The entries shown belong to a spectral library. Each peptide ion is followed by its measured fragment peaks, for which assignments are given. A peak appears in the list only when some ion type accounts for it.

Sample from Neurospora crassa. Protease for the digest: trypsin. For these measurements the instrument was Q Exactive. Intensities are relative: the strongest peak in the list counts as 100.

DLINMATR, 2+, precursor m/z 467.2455
112.087 28 (immonium R-NH3)
157.109 12 (y1-H2O+)
158.093 22 (y1-NH3+)
175.119 84 (y1+)
201.124 100 (a2+)
229.118 26 (b2+)
259.141 5 (y2-NH3+)
317.127 4 (int. NMA)
330.176 4 (y3-NH3+)
347.204 14 (y3+)
478.244 16 (y4+)
575.260 15 (y5-NH3+)
592.288 50 (y5+)
705.374 31 (y6+)
Confidence: 0.99

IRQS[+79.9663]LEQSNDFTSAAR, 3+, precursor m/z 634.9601
101.072 35 (immonium Q)
102.056 50 (immonium E)
120.081 82 (immonium F)
158.092 16 (y1-NH3+)
175.119 82 (y1+)
202.083 13 (int. SN)
246.157 14 (y2+)
253.165 20 (b2-NH3+)
270.193 18 (b2+)
317.194 22 (y3+)
404.228 67 (y4+)
467.276 28 (b4-H3PO4+)
505.274 100 (y5+)
580.358 60 (b5-H3PO4+)
652.343 65 (y6+)
709.400 52 (b6-H3PO4+)
767.368 35 (y7+)
807.373 21 (b6+)
837.460 13 (b7-H3PO4+)
881.419 19 (y8+)
951.425 13 (y9-NH3+)
968.446 22 (y9+)
Confidence: 0.99

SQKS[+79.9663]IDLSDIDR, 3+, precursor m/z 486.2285
101.072 15 (immonium Q)
112.087 16 (immonium R-NH3)
158.092 15 (y1-NH3+)
175.119 100 (y1+)
216.098 21 (b2+)
273.119 13 (y2-NH3+)
290.146 15 (y2+)
403.232 46 (y3+)
413.217 14 (b4-H3PO4+)
518.257 32 (y4+)
605.290 50 (y5+)
641.326 11 (b6-H3PO4+)
Confidence: 0.90
Other candidates: S[+79.9663]QKSIDLSDIDR, 0.05